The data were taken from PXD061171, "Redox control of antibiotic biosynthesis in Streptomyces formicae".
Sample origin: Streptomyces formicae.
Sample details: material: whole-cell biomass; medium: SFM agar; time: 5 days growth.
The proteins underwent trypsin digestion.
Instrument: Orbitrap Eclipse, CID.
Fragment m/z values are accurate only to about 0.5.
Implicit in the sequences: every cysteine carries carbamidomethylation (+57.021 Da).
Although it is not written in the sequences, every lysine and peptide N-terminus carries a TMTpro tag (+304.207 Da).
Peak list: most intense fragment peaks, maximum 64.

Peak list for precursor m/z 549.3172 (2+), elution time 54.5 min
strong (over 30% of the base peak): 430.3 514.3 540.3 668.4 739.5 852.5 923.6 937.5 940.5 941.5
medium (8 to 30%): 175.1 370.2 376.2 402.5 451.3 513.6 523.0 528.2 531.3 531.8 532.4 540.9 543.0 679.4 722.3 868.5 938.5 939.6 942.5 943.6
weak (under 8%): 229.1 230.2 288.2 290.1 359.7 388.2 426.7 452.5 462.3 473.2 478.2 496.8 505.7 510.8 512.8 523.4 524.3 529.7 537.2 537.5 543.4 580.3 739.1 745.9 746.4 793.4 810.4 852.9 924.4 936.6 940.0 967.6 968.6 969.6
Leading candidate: AYEALAR
Estimated probability: 95%
Mods: only the fixed ones; Chemical formula: C43[13C]7H81N11[15N]2O14; Matched intensity: 29%; Bond coverage: 5 of 6; Order not fixed by the main ion series: Y2-E3
Labelled peaks:
175.1 → y1
229.1 → y2-NH3
376.2 → b1
430.3 → y4
540.3 → precursor-H2O^2+
668.4 → b3
722.3 → y6
739.5 → b4
852.5 → b5
923.6 → b6
924.4 → b6 M+1